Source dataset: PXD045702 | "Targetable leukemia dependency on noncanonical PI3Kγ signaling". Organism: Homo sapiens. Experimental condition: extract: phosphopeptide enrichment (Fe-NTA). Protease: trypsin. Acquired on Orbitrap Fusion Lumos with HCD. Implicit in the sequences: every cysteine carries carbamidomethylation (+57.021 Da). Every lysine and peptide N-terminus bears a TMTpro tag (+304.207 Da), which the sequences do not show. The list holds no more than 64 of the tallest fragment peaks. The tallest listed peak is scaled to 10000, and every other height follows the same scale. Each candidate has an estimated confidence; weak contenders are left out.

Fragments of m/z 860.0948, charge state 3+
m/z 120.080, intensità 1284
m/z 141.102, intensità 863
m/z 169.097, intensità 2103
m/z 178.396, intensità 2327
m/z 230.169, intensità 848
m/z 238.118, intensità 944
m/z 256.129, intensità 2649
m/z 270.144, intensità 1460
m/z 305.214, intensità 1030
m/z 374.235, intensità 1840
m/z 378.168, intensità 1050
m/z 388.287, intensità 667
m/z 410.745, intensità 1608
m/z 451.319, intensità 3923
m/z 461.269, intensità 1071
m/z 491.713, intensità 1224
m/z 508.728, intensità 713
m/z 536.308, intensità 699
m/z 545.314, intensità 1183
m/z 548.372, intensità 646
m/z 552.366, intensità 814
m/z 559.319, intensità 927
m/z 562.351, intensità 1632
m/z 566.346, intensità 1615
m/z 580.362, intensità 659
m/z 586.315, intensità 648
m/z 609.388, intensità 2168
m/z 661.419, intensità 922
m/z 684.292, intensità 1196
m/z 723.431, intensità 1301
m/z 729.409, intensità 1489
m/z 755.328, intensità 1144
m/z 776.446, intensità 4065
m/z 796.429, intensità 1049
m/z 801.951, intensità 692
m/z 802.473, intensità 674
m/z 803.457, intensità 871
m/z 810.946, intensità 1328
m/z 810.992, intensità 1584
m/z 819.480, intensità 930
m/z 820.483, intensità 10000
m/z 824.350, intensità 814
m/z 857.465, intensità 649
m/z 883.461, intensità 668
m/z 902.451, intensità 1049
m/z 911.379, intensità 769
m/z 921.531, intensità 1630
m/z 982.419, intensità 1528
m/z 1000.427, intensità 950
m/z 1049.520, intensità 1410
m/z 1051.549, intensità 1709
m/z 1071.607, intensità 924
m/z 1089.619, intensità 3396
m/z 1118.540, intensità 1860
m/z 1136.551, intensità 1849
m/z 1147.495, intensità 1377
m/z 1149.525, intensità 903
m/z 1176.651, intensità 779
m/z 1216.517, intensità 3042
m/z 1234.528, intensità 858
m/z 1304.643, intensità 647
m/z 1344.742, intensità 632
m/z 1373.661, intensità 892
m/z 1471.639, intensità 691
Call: S(ph)PDASSAFSPASPATPNGTK
Estimated confidence: confident
Modifications: phosphorylation on S1
Chemical formula: C96[13C]14H175N24[15N]4O40P
Calculated monoisotopic mass: 2577.2609 Da
Precursor mass error: +0.6 ppm
Backbone bonds with an ion: 13 of 19
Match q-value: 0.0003
Species: Homo sapiens
Order not shown by the fragments: S1-D3, S5-A7, P10-A11, P13-A14
Assignments:
451.32 → y1 +K
552.37 → y2 +T
609.39 → y3 +G
723.43 → y4 +N
820.48 → y5 +P
410.75 → y5^2
921.53 → y6 +T
461.27 → y6^2
1089.62 → y8 +PA
545.31 → y8^2
1176.65 → y9 +S
1344.74 → y11 +PA
684.29 → b3 +S(ph)PD
755.33 → b4 +A
1000.43 → b7 +SSA
1147.50 → b8 +F
1234.53 → b9 +S
802.47 → y5-H2O
803.46 → y5-NH3
1071.61 → y8-H2O
536.31 → y8-H2O^2
586.32 → b3-H3PO4
824.35 → b5-H2O
911.38 → b6-H2O
902.45 → b7-H3PO4
982.42 → b7-H2O
1049.52 → b8-H3PO4
1136.55 → b9-H3PO4
1216.52 → b9-H2O
1304.64 → b11-H3PO4
1471.64 → b12-H2O
141.10 → internal PA-CO
169.10 → internal PA
238.12 → internal SPA-H2O
256.13 → internal SPA
270.14 → internal PAT
120.08 → F immonium
305.21 → intact tag